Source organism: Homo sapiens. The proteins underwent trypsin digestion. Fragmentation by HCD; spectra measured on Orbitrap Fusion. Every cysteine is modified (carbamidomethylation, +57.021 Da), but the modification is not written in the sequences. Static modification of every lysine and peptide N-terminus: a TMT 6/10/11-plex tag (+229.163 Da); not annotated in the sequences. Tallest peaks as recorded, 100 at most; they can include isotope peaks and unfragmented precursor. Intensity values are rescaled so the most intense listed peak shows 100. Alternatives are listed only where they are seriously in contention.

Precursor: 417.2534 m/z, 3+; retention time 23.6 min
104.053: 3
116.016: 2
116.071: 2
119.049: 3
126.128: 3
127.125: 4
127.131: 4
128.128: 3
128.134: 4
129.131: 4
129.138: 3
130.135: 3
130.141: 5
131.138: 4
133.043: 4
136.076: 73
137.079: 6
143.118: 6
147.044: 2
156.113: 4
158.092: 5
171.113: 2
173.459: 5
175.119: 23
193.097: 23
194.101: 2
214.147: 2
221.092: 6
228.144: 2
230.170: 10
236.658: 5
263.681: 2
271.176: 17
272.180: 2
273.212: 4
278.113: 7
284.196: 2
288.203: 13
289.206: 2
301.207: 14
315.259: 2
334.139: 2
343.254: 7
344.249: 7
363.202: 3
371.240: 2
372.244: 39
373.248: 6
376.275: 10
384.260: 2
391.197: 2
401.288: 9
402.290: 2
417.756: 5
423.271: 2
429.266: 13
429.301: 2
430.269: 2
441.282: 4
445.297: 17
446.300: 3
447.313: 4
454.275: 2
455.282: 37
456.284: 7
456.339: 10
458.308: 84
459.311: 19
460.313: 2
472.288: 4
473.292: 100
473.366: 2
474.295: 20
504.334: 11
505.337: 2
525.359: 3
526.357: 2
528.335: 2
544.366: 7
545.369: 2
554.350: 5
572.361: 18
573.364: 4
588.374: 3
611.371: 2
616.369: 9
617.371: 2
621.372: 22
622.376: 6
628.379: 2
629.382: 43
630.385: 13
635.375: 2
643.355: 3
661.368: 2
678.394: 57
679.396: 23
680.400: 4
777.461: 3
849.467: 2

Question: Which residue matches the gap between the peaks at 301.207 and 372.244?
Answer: Spacing 71.037 -> alanine (A), residue mass 71.037.

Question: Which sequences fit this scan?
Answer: AATVGYGILR
Confidence: very strong, 99%

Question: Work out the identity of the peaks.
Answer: 126.128 is reporter ion, 127.125 is reporter ion, 127.131 is reporter ion, 128.128 is reporter ion, 128.134 is reporter ion, 129.131 is reporter ion, 129.138 is reporter ion, 130.135 is reporter ion, 130.141 is reporter ion, 131.138 is reporter ion, 136.076 is immonium Y, 137.079 is immonium Y+i, 143.118 is int(GI-CO), 158.092 is y1-NH3, 171.113 is int(GI), 175.119 is y1, 193.097 is int(GY-CO), 194.101 is int(GY-CO)+i, 221.092 is int(GY), 230.170 is cleaved tag, 271.176 is y2-NH3, 272.180 is y2-NH3+i, 273.212 is a1, 278.113 is int(GYG), 284.196 is int(GIL), 288.203 is y2, 289.206 is y2+i, 301.207 is b1, 344.249 is a2, 372.244 is b2, 373.248 is b2+i, 384.260 is y3-NH3, 391.197 is int(GYGI), 401.288 is y3, 402.290 is y3+i, 441.282 is y4-NH3, 445.297 is a3, 446.300 is a3+i, 455.282 is b3-H2O, 456.284 is b3-H2O+i, 458.308 is y4, 459.311 is y4+i, 460.313 is y4+2i, 473.292 is b3, 474.295 is b3+i, 544.366 is a4, 545.369 is a4+i, 554.350 is b4-H2O, 572.361 is b4, 573.364 is b4+i, 611.371 is b5-H2O, 621.372 is y5, 622.376 is y5+i, 629.382 is b5, 630.385 is b5+i, 661.368 is y6-NH3, 678.394 is y6, 679.396 is y6+i, 680.400 is y6+2i, 777.461 is y7, 849.467 is b7

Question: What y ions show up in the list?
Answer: y1, y2, y3, y4, y5, y6 and y7.

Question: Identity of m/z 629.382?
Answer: The signal at m/z 629.382 corresponds to b5, namely the first 5 residues (AATVG), charge 1+.

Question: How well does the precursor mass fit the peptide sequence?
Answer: Using the theoretical m/z of 417.2537, one obtains an error of -0.8 ppm.

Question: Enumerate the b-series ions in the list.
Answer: b1, b2, b3, b4, b5 and b7.